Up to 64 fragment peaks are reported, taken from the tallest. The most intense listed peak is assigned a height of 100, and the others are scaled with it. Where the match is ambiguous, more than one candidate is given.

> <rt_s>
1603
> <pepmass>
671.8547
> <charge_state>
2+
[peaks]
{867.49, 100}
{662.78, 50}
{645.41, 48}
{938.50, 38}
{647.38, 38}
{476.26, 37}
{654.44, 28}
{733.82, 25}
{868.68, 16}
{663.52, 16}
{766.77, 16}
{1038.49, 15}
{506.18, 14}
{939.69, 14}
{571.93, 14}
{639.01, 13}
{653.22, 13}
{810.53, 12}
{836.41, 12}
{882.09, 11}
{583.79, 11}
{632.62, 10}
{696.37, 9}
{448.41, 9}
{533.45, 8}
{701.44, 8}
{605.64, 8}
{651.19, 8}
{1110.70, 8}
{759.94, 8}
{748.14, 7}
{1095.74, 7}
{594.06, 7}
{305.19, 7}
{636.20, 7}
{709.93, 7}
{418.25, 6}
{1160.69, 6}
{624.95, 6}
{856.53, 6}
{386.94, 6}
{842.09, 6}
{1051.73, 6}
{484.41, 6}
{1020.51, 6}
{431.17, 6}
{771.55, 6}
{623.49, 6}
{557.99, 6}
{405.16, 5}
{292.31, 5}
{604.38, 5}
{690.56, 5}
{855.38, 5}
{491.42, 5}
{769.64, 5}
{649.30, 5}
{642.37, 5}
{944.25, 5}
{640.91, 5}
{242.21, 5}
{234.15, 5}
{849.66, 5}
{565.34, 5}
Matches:
1. YGALAGYGTAIASK | 99%
Mods: none; Formula: C61H95N15O19; Calculated mass: 1341.6929 Da; Share of listed intensity explained: 49%; Bonds covered: 8 of 13; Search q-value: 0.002; Order taken from the database: Y1-A3, G8-A10, S13-K14
Marked peaks: 234.15 y2 | 305.19 y3 | 405.16 b4 | 418.25 y4 | 448.41 a5 | 476.26 b5 | 533.45 b6 | 647.38 y7 | 662.78 precursor-H2O++ | 696.37 b7 | 810.53 y8 | 836.41 b9-H2O | 867.49 y9 | 868.68 y9 isotope | 938.50 y10 | 939.69 y10 isotope | 1020.51 b11-H2O | 1038.49 b11 | 1051.73 y11

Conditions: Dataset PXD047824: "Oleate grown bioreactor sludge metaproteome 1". Recorded for this sample: organism: bioreactor sludge microbial community; material: anaerobic bioreactor sludge; treatment: oleate (C18:1); medium: oleate; extract: SDS-PAGE gel fraction, trypsin digest; method: nanoLC-MS/MS, LTQ-Orbitrap. Enzyme used for proteolysis: trypsin. The peptide ions were fragmented by CID. Fragment tolerance: 0.5 m/z.